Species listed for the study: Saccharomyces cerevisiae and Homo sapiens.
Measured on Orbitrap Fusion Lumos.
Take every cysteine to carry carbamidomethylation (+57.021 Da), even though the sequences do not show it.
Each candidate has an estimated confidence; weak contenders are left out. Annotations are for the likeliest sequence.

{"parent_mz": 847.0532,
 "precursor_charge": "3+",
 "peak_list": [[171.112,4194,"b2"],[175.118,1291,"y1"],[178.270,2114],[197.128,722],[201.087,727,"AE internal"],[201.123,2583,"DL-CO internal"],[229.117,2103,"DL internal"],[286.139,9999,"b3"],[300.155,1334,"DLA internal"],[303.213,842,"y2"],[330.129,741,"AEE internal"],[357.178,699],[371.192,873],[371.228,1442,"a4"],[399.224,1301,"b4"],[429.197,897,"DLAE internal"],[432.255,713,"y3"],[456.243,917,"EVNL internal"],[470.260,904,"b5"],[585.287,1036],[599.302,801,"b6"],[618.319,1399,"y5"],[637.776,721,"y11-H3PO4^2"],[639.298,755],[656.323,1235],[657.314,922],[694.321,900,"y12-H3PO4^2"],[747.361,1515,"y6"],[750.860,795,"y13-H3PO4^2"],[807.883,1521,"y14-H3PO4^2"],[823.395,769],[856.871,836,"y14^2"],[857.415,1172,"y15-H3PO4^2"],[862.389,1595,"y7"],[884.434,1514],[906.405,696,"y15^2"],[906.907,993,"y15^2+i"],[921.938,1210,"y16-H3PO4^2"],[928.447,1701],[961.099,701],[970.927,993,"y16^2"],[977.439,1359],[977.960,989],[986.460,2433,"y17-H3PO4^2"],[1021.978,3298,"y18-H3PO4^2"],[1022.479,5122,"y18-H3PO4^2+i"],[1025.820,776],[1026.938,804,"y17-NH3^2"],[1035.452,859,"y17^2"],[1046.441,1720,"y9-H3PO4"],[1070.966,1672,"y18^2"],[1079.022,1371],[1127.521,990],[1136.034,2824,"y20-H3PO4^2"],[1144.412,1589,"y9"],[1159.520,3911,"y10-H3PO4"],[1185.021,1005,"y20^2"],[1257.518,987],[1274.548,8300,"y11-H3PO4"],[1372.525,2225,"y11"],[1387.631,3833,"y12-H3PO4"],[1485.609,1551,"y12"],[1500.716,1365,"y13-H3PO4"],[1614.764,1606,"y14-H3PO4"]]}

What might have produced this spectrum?
AVDLAEEVNLIDLS(ph)DDEGEEKR
Probability correct: 0.99

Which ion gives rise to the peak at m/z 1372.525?
m/z 1372.525 is identified as y11, representing the last 11 residues (DLSDDEGEEKR), charge 1+.

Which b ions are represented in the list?
b2, b3, b4, b5 and b6.